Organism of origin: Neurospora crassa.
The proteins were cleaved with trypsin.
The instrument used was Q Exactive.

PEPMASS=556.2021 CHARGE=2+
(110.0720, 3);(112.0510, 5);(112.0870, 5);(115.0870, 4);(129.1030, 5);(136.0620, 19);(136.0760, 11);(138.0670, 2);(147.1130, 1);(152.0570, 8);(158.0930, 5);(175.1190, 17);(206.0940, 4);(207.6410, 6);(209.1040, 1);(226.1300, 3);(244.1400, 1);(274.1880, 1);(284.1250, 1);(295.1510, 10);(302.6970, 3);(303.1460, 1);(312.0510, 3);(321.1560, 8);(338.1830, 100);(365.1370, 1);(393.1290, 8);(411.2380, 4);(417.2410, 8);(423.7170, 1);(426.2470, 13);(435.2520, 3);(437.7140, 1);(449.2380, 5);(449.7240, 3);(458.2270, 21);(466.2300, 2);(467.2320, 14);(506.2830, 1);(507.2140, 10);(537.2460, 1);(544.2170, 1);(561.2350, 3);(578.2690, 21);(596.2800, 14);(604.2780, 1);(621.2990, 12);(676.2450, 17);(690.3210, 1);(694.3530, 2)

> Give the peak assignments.
175.1190 y1
338.1830 y2
621.2990 y5
158.0930 y1-NH3
321.1560 y2-NH3
604.2780 y5-NH3
690.3210 y6-H3PO4
423.7170 y7-H3PO4²⁺
226.1300 b2-H3PO4
393.1290 b3-H3PO4
676.2450 b6-H3PO4
507.2140 prec-H3PO4²⁺
284.1250 internal-PAD
112.0870 immonium R-NH3
136.0760 immonium Y

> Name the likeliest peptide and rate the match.
S(+79.97)RS(+79.97)PADYR, confident, 99%